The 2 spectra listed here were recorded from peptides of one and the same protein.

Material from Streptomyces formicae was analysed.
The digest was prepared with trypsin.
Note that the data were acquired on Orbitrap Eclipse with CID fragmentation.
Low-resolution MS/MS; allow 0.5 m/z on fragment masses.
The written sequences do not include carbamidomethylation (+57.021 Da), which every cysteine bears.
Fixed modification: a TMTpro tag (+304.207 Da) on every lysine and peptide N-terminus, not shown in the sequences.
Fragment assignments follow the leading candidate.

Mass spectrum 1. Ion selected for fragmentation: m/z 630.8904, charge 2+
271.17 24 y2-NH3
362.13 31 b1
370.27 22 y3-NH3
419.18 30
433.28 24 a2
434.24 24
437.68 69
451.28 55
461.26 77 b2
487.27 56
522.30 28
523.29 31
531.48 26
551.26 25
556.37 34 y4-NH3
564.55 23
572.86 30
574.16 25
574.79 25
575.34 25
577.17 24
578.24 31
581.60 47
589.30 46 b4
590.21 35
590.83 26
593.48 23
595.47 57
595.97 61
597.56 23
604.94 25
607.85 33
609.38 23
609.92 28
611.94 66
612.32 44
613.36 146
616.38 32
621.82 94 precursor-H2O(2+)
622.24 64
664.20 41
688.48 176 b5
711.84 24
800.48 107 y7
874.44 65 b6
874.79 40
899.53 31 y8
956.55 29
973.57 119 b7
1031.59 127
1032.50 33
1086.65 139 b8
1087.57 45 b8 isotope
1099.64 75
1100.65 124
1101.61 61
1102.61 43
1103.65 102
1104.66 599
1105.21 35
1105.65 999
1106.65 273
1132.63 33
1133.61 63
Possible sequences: {"GVGAVWVLR": "99%"}

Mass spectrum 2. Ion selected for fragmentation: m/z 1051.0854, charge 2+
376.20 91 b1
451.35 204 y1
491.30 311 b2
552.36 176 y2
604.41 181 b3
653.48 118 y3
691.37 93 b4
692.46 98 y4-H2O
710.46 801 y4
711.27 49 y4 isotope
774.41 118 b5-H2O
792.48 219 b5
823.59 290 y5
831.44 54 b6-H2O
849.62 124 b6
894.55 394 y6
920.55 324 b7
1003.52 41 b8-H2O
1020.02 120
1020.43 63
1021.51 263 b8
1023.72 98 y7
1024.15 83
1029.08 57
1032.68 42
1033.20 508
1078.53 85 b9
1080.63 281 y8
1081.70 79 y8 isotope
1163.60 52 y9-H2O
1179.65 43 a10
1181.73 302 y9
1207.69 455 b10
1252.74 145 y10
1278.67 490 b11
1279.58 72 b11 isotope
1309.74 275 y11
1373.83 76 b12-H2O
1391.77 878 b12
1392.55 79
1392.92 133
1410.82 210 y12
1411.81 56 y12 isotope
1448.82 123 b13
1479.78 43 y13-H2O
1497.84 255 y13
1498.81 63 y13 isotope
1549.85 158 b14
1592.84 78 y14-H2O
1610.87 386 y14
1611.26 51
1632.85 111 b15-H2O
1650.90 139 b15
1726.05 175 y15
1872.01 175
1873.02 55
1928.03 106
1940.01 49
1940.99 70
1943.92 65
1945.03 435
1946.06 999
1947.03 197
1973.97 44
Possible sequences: {"ADLSTGATGEAIGTTK": "99%"}

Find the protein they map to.
Putative integrin-like protein (KY5_4224c, A0A291QC94).

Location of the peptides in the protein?
ADLSTGATGEAIGTTK (406-421), GVGAVWVLR (422-430).

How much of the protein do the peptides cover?
5%, that is 25 of 463 residues.